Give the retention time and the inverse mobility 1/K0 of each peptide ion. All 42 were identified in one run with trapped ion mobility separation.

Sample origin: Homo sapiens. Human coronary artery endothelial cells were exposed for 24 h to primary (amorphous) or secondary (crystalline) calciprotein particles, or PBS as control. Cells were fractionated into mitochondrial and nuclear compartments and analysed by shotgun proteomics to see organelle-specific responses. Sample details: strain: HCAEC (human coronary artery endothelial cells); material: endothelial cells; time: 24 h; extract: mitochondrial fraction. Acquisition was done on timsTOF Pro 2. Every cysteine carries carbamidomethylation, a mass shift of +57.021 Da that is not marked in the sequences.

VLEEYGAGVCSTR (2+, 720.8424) RT 17.6 min; 1/K0 = 0.977
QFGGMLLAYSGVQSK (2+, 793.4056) RT 38.1 min; 1/K0 = 1.023
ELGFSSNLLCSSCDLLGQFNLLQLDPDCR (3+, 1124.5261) RT 53.7 min; 1/K0 = 1.097
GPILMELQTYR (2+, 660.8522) RT 36.0 min; 1/K0 = 0.939
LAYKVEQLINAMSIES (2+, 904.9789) RT 46.0 min; 1/K0 = 1.111
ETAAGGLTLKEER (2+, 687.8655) RT 12.6 min; 1/K0 = 1.007
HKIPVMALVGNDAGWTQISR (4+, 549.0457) RT 37.2 min; 1/K0 = 0.882
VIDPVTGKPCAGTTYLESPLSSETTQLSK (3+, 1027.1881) RT 37.4 min; 1/K0 = 1.072
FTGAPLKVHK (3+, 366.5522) RT 9.8 min; 1/K0 = 0.697
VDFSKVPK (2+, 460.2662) RT 13.4 min; 1/K0 = 0.804
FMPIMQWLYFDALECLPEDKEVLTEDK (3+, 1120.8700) RT 53.7 min; 1/K0 = 1.102
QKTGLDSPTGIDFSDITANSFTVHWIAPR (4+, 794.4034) RT 47.8 min; 1/K0 = 0.978
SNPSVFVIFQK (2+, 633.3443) RT 39.7 min; 1/K0 = 0.928
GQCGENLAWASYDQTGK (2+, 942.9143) RT 24.7 min; 1/K0 = 1.089
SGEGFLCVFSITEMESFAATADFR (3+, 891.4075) RT 53.7 min; 1/K0 = 1.117
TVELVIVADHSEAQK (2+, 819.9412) RT 23.9 min; 1/K0 = 1.110
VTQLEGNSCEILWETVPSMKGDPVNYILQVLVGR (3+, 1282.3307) RT 54.3 min; 1/K0 = 1.189
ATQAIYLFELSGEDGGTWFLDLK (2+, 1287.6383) RT 53.0 min; 1/K0 = 1.340
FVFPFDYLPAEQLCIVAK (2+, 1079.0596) RT 52.8 min; 1/K0 = 1.249
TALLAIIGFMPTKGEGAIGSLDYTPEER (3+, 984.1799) RT 50.9 min; 1/K0 = 1.257
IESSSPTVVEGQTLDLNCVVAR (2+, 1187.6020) RT 38.1 min; 1/K0 = 1.267
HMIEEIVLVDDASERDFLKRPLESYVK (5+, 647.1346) RT 43.1 min; 1/K0 = 0.881
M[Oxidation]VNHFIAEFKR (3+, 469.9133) RT 16.2 min; 1/K0 = 0.741
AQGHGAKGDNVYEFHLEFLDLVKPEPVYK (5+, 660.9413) RT 43.0 min; 1/K0 = 0.950
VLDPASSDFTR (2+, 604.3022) RT 21.2 min; 1/K0 = 0.920
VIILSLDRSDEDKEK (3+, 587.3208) RT 21.3 min; 1/K0 = 0.859
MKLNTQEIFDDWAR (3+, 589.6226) RT 38.7 min; 1/K0 = 0.819
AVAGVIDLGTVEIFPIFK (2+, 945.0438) RT 53.1 min; 1/K0 = 1.154
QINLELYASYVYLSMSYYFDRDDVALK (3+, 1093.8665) RT 54.0 min; 1/K0 = 1.229
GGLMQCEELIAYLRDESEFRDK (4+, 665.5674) RT 43.4 min; 1/K0 = 0.875
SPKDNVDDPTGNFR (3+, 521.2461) RT 13.4 min; 1/K0 = 0.769
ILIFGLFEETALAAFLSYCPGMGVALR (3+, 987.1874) RT 54.6 min; 1/K0 = 1.203
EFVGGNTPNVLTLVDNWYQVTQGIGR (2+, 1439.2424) RT 53.6 min; 1/K0 = 1.401
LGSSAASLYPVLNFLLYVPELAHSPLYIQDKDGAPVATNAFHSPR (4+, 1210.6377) RT 53.4 min; 1/K0 = 1.328
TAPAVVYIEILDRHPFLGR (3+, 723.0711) RT 46.1 min; 1/K0 = 0.956
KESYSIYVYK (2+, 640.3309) RT 17.3 min; 1/K0 = 0.931
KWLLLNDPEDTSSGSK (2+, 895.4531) RT 29.5 min; 1/K0 = 1.089
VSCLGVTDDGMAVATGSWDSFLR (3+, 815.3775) RT 49.4 min; 1/K0 = 1.046
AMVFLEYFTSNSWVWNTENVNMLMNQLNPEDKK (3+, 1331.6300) RT 53.7 min; 1/K0 = 1.178
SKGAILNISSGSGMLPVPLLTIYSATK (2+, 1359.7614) RT 51.3 min; 1/K0 = 1.471
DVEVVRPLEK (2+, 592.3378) RT 17.9 min; 1/K0 = 0.912
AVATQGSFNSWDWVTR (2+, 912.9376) RT 39.5 min; 1/K0 = 1.107